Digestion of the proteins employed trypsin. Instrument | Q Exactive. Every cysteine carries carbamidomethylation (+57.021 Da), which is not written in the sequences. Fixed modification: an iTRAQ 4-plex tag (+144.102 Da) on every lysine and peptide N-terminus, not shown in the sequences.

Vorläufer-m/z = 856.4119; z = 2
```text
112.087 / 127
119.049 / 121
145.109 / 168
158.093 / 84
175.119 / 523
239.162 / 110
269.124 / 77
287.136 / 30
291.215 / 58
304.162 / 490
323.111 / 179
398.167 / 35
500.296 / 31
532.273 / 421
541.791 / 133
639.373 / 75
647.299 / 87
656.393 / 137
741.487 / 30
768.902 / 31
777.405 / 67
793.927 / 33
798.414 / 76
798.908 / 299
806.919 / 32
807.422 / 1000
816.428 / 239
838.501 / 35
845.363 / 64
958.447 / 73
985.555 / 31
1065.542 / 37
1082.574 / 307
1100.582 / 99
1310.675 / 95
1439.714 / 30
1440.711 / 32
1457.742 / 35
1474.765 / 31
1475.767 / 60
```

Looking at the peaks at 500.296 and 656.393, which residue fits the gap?
Difference 156.097, in line with arginine (R) (residue mass 156.101).

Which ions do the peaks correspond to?
112.087 (Imm-R-NH3); 145.109 (tag ion); 158.093 (y1-NH3); 175.119 (y1); 287.136 (y2-NH3); 304.162 (y2); 500.296 (b3); 532.273 (y4); 541.791 (b8-H3PO4^2); 639.373 (b4-NH3); 647.299 (y5); 656.393 (b4); 807.422 (parent-H3PO4^2); 838.501 (b6-H3PO4); 845.363 (y7-H3PO4); 958.447 (y8-H3PO4); 1082.574 (b8-H3PO4); 1310.675 (b10-H3PO4); 1439.714 (b11-H3PO4); 1440.711 (b11-H3PO4 isotope)

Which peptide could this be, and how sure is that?
LQNRIS(ph)EDVEER
Estimated confidence: confident
Other candidates: none